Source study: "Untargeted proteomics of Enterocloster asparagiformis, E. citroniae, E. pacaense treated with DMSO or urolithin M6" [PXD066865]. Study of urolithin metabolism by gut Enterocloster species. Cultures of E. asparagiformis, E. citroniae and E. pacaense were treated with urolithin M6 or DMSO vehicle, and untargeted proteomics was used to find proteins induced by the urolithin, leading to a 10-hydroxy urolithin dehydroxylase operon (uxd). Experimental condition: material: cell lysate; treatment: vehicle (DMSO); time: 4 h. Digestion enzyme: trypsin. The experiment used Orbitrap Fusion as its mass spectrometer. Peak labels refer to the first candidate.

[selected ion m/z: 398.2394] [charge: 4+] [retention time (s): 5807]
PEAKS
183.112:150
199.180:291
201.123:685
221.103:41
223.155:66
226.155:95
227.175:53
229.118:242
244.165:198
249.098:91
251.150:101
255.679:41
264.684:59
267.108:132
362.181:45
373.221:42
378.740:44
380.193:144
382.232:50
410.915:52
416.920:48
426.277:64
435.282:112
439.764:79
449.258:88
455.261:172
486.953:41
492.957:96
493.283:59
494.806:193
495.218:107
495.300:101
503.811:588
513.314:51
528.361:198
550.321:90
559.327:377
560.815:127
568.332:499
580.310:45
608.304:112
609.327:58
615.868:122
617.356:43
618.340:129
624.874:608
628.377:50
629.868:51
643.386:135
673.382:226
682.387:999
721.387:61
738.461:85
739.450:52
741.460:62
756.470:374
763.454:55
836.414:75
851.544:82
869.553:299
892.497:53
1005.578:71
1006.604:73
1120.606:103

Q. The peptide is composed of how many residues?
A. 13 residues in total.

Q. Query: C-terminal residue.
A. Lysine, written K.

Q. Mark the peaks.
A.
y2 244.17
y4 528.36
y4(2+) 264.68
y5 643.39
y6 756.47
y6(2+) 378.74
y7 869.55
y7(2+) 435.28
y8(2+) 503.81
y9(2+) 568.33
y10(2+) 624.87
y10(3+) 416.92
y11(2+) 682.39
y11(3+) 455.26
y12(3+) 492.96
b2 227.18
b6 721.39
y2-H2O 226.16
y6-H2O 738.46
y6-NH3 739.45
y7-H2O 851.54
y7-H2O(2+) 426.28
y8-H2O(2+) 494.81
y8-NH3(2+) 495.30
y9-H2O(2+) 559.33
y10-H2O(2+) 615.87
y11-H2O(2+) 673.38
a2 199.18
internal-LD-CO 201.12
internal-HL-CO 223.16
internal-LD 229.12
internal-EH-H2O 249.10
internal-HL 251.15
internal-EH 267.11
internal-LEH-H2O 362.18
internal-LEH 380.19
internal-DLEH 495.22
internal-LDRK 513.31

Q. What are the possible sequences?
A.
1. ILDLEHLLDRKPK (near certain, 99%)

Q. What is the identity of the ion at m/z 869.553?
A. The ion y7 accounts for m/z 869.553: the last 7 residues (LLDRKPK), charge 1+.

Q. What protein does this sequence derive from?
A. Multiple sugar transport system ATP-binding protein (ABID13_000392, A0ABV2FRX1, Enterocloster citroniae), residues 121 to 133; the same sequence is also encoded elsewhere (other genes: 2).